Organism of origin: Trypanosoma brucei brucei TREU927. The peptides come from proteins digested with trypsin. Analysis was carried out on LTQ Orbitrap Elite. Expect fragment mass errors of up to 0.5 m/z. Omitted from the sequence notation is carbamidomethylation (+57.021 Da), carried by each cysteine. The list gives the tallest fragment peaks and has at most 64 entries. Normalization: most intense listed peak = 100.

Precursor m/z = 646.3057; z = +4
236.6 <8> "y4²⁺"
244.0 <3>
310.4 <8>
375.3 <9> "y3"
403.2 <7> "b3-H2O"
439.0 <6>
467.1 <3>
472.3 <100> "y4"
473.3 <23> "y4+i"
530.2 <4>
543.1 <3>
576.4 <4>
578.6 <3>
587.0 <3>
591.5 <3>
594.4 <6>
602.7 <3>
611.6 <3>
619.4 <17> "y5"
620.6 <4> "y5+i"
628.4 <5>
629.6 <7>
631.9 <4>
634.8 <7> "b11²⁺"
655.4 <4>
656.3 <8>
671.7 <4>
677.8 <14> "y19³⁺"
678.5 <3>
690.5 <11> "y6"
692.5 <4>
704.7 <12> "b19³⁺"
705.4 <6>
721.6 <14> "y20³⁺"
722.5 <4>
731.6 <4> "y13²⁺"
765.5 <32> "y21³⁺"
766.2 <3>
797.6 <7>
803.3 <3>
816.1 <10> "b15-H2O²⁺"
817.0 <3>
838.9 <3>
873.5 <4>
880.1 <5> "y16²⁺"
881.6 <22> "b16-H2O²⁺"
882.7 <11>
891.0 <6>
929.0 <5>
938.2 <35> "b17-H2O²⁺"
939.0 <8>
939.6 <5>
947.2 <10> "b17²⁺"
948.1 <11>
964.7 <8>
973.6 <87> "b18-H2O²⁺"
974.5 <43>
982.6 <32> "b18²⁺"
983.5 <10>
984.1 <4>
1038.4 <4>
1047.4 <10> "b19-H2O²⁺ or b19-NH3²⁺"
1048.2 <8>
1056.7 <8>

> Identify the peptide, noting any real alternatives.
ECMMGSKPSLFGHGEMLAFPSLR [0.99]

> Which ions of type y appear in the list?
y3, y4, y5, y6, y13, y16, y19, y20 and y21.

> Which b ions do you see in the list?
b11, b17, b18 and b19.

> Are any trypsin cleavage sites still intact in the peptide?
No, none.

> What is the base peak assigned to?
Peak m/z 472.3 -> y4: the last 4 residues (PSLR), charge 1+.